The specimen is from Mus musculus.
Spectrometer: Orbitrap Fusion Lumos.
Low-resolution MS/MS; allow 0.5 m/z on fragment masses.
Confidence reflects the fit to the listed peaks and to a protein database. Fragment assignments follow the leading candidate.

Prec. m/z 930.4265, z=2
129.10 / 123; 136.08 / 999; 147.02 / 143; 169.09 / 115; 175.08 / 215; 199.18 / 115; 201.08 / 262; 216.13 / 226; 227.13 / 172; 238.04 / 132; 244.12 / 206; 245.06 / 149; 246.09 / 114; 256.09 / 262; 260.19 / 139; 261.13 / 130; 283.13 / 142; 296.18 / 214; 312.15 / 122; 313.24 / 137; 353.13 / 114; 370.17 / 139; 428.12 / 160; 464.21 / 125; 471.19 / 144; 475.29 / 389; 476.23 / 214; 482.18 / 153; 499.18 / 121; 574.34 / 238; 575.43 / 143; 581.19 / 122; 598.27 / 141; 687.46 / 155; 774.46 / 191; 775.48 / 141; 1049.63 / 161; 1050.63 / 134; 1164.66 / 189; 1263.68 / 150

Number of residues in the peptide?
The peptide is 16 residues long.

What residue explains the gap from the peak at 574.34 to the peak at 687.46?
The gap equals 113.12 and corresponds to leucine or isoleucine (L/I), which has a residue mass of 113.08.

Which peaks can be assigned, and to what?
147.02 (y1) | 260.19 (y2) | 475.29 (y4) | 574.34 (y5) | 687.46 (y6) | 774.46 (y7) | 1049.63 (y9) | 1164.66 (y10) | 1263.68 (y11) | 244.12 (b2) | 129.10 (y1-H2O) | 227.13 (b2-NH3) | 313.24 (b3-H3PO4) | 370.17 (b4-H3PO4) | 499.18 (b5-H3PO4) | 598.27 (b6-H3PO4) | 216.13 (a2) | 1050.63 (y9 isotope)

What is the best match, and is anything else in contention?
DQS[Phospho]GEVDFQSLVSQLK
Confidence: confident

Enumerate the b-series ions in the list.
b2.

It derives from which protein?
Phosphorylase b kinase regulatory subunit alpha, skeletal muscle isoform (Phka1, P18826), residues 757 to 772.